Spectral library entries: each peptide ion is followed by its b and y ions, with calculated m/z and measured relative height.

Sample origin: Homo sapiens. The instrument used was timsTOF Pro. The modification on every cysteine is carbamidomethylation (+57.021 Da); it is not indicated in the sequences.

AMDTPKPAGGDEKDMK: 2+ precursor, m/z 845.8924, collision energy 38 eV
278.153 ... 87 = y2
393.180 ... 100 = y3
419.159 ... 12 = b4
516.212 ... 14 = b5
521.275 ... 56 = y4
650.318 ... 64 = y5
822.366 ... 12 = y7
879.388 ... 50 = y8
950.425 ... 43 = y9
1041.467 ... 37 = b11
1047.478 ... 34 = y10
1170.510 ... 27 = b12
1272.625 ... 12 = y12
1298.604 ... 63 = b13
1413.631 ... 38 = b14

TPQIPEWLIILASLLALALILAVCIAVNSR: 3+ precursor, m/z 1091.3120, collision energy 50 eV
199.108 ... 100 = b2
327.166 ... 12 = b3
440.250 ... 46 = b4
608.348 ... 51 = y11²⁺
819.414 ... 67 = y7
918.483 ... 46 = y8
1102.604 ... 12 = y10
1191.677 ... 29 = b10
1215.688 ... 24 = y11

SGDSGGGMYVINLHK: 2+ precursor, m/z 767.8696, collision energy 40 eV
260.088 ... 68 = b3
284.172 ... 100 = y2
511.299 ... 44 = y4
518.184 ... 23 = b7
624.383 ... 47 = y5
649.225 ... 29 = b8
723.451 ... 22 = y6
812.288 ... 10 = b9
886.515 ... 53 = y7
911.356 ... 13 = b10
1017.555 ... 20 = y8
1188.619 ... 25 = y11